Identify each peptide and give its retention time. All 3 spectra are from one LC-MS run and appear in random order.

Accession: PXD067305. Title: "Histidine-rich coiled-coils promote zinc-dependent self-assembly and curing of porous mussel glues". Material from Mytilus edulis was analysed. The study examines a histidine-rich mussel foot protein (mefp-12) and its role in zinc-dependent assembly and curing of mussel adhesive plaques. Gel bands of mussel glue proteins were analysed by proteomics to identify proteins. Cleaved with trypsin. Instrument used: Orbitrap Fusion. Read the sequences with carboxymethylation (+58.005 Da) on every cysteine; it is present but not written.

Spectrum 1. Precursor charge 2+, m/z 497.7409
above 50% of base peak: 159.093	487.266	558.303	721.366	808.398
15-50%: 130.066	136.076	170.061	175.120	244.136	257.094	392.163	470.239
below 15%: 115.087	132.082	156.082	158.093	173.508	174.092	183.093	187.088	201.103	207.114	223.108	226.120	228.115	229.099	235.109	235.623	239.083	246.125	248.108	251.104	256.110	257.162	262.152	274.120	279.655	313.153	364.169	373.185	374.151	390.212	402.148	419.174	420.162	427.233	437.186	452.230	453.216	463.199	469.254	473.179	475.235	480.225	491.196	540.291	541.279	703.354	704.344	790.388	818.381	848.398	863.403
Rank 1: WSYAPQSR
Probability correct: 99%
Marked peaks:
Imm-Y: 136.076
y(1)-17: 158.093
Imm-W: 159.093
y(1): 175.120
YA-28 internal: 207.114
SY-28 internal: 223.108
PQ internal: 226.120
YA internal: 235.109
y(4)-17^2: 235.623
y(4)^2: 244.136
a(2): 246.125
SY internal: 251.104
b(2)-18: 256.110
y(2): 262.152
b(2): 274.120
y(5)^2: 279.655
PQS internal: 313.153
y(3)-17: 373.185
y(3): 390.212
b(3)-18: 419.174
b(3): 437.186
y(4)-18: 469.254
y(4)-17: 470.239
y(4): 487.266
y(5)-18: 540.291
y(5)-17: 541.279
y(5): 558.303
y(6)-18: 703.354
y(6)-17: 704.344
y(6): 721.366
y(7)-18: 790.388
y(7): 808.398
RT (min): 34.3

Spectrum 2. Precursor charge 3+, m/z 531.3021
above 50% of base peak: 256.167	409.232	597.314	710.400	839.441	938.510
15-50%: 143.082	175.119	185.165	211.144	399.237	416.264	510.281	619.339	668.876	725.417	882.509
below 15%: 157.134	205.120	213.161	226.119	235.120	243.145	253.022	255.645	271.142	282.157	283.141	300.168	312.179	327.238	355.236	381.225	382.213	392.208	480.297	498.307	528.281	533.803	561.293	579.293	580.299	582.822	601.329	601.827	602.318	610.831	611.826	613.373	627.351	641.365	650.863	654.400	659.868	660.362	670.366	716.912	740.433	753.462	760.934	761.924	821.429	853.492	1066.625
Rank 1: AALVGNKVEISTPHR
Probability correct: 99%
Marked peaks:
b(2): 143.082
y(1): 175.119
LV-28 internal: 185.165
y(3)^2: 205.120
LV internal: 213.161
PH internal: 235.120
NK internal: 243.145
y(4)^2: 255.645
b(3): 256.167
VGN internal: 271.142
GNK internal: 300.168
y(2): 312.179
a(4): 327.238
b(4): 355.236
y(3)-17: 392.208
VGNK internal: 399.237
y(3): 409.232
y(4): 510.281
y(9)^2: 533.803
y(5): 597.314
y(11)-17^2: 610.831
y(11)^2: 619.339
b(7): 654.400
y(12)-18^2: 659.868
y(12)-17^2: 660.362
y(12)^2: 668.876
y(6): 710.400
y(13)^2: 725.417
b(8): 753.462
y(14)^2: 760.934
y(7)-18: 821.429
y(7): 839.441
b(9): 882.509
y(8): 938.510
RT (min): 31.8

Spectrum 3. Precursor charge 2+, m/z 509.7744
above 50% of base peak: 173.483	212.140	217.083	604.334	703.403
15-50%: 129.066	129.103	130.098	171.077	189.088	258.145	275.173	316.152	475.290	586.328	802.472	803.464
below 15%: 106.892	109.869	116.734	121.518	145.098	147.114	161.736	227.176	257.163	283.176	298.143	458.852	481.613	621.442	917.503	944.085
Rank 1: TDVVESLQK
Probability correct: 99%
Marked peaks:
y(1)-18: 129.103
y(1): 147.114
a(2): 189.088
b(2): 217.083
y(2)-18: 257.163
y(2)-17: 258.145
y(2): 275.173
b(3)-18: 298.143
b(3): 316.152
y(4): 475.290
y(5)-18: 586.328
y(5): 604.334
y(6): 703.403
y(7): 802.472
y(8): 917.503
RT (min): 34.5